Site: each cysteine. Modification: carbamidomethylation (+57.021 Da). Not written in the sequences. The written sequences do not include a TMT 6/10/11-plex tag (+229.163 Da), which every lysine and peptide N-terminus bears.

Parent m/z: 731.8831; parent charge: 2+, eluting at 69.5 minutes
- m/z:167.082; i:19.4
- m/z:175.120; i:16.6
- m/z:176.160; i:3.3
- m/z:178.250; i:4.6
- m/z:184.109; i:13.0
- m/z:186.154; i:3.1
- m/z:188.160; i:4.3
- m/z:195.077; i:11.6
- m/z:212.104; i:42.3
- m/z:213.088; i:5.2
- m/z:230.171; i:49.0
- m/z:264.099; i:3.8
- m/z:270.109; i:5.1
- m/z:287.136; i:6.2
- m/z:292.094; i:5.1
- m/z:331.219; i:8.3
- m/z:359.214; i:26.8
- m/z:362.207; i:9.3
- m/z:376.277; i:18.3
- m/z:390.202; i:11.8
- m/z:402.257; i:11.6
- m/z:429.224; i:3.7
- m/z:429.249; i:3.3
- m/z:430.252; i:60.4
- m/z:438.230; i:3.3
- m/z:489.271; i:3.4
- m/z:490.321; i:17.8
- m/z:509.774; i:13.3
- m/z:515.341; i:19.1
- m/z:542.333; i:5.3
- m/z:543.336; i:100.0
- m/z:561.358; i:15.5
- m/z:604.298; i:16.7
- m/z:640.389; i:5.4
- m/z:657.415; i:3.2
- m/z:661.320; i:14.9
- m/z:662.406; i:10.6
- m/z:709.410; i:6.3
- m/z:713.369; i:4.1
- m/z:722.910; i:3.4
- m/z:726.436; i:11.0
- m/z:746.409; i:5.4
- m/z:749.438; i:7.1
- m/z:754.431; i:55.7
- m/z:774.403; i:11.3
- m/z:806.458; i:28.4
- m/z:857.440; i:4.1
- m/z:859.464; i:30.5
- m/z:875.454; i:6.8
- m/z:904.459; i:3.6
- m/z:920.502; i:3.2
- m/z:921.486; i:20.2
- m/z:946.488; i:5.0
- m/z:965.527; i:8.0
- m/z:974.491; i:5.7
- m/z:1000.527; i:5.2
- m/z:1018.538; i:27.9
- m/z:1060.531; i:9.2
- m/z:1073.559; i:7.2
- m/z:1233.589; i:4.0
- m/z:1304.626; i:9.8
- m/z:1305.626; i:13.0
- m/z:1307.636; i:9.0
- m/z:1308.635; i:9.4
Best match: CVDGITANVER - confident
PTMs: only the fixed ones | Mass error: +4.6 ppm | Bond coverage: 9 of 10 | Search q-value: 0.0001 | Species: Desulfitobacterium hafniense | Residues whose order the peaks leave open: V9-E10
What each peak is:
y1	175.120
intact tag	230.171
y2-NH3	287.136
a1	362.207
b1	390.202
b2	489.271
b3	604.298
b4	661.320
a5	746.409
b5	774.403
b6-H2O	857.440
y8	859.464
b6	875.454
b7	946.488
y9	974.491
b8	1060.531
y10	1073.559

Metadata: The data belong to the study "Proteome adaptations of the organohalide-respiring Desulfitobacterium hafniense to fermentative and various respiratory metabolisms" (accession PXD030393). The biological material was derived from Desulfitobacterium hafniense DCB-2. Protease: trypsin. Mass spectrometer: Orbitrap Fusion Lumos. Fragmentation method: HCD.